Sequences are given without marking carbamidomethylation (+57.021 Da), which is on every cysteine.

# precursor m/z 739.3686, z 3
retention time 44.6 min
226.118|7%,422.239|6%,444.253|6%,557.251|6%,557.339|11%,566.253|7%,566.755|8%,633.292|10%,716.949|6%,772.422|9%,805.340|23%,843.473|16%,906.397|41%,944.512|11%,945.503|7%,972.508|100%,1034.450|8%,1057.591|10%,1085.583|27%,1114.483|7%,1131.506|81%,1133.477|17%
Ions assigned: {"b9": 972.508, "y10": 1131.506, "y8": 906.397, "b10": 1085.583, "y7": 805.340, "b8": 843.473, "b5": 557.339, "a9": 944.512, "a10": 1057.591, "y5": 633.292, "b7": 772.422, "y10(2+) iso1": 566.755, "y9": 1034.450, "y10(2+)": 566.253, "internal-PQ": 226.118, "y10-17": 1114.483, "b8(2+)": 422.239, "y10-18(2+)": 557.251, "b4": 444.253}
Candidate: RSLSISQAELPQTGDNNETR (high)
Mods: none | Mass error: +0.5 ppm | Intensity explained: 93% | Backbone bonds with an ion: 10 of 19 | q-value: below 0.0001 | Source protein: Dextranase (dexA, Q54443) | Residues: 802-821 | Species: Streptococcus mutans | Observed mass: 2215.084 Da | Residues whose order the peaks leave open: R1-S4, S6-Q7, G14-D15, N16-R20

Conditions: This sample is of Streptococcus mutans serotype C origin. Sample conditions: material: cytoplasmic membrane; medium: Terleckyj defined medium; genotype: srtA deletion. Digestion: trypsin. Instrument | Q Exactive HF.